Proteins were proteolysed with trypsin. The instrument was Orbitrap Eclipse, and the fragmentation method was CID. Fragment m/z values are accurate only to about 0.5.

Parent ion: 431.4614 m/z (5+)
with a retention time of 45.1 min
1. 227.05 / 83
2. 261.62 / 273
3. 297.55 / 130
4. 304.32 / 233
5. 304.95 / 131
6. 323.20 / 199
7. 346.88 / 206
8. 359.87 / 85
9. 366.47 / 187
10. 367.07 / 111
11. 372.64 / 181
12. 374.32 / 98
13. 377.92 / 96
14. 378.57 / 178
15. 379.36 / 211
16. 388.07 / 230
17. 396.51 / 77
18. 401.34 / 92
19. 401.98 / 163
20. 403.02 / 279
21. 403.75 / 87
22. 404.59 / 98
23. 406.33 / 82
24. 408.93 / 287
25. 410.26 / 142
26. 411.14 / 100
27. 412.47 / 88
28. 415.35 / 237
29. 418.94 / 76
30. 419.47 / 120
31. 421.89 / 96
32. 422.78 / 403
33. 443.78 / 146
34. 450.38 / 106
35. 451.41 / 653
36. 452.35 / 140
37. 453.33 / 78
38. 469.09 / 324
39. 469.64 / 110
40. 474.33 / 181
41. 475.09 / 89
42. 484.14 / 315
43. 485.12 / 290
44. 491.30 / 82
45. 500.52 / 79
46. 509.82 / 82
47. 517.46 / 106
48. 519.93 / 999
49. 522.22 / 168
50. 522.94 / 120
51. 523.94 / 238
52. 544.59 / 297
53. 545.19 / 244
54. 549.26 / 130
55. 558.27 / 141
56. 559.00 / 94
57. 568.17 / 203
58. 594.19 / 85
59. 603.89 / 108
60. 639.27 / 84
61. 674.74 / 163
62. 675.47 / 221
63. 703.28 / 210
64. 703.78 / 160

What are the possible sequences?
[+304.2071]-K[+304.2071]TEAPAAAGPEAK[+304.2071]
Conf.: 99%

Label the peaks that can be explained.
451.41 y1, 452.35 y1 M+1, 474.33 y7(2+), 484.14 b3(2+), 509.82 y8(2+), 519.93 b4(2+), 522.22 y2, 603.89 b6(2+)

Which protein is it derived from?
Brain acid soluble protein 1 (Basp1, Q91XV3), residues 147 to 159.

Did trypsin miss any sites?
1, on the C-terminal side of K1.

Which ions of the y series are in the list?
y1, y2, y7 and y8.